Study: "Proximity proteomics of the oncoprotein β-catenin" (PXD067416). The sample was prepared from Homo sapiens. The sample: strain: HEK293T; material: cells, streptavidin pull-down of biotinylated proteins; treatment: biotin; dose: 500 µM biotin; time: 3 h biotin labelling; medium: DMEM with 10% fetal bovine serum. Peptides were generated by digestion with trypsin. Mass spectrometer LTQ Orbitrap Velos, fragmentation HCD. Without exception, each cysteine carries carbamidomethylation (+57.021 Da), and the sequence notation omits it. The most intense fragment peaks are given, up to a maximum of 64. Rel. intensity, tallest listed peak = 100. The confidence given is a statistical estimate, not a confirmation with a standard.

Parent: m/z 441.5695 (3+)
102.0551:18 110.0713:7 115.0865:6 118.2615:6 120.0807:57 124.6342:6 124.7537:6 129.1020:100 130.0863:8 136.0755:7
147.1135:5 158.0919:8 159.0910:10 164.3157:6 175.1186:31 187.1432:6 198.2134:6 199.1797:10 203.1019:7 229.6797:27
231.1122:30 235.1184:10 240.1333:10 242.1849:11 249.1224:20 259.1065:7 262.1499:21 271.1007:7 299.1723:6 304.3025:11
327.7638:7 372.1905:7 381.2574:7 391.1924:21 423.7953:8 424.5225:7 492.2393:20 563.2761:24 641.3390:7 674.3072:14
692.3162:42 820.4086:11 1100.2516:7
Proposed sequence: EFLLKEATESR
Assignment confidence: 99%
Share of listed intensity explained: 48%; Taxon: Homo sapiens
Peak assignments: 175.1186 -> y1 | 262.1499 -> y2 | 391.1924 -> y3 | 492.2393 -> y4 | 563.2761 -> y5 | 692.3162 -> y6 | 820.4086 -> y7 | 158.0919 -> y1-NH3 | 674.3072 -> y6-H2O | 259.1065 -> b2-H2O | 372.1905 -> b3-H2O | 102.0551 -> a1 | 249.1224 -> a2 | 242.1849 -> int(LK) | 120.0807 -> imm(F)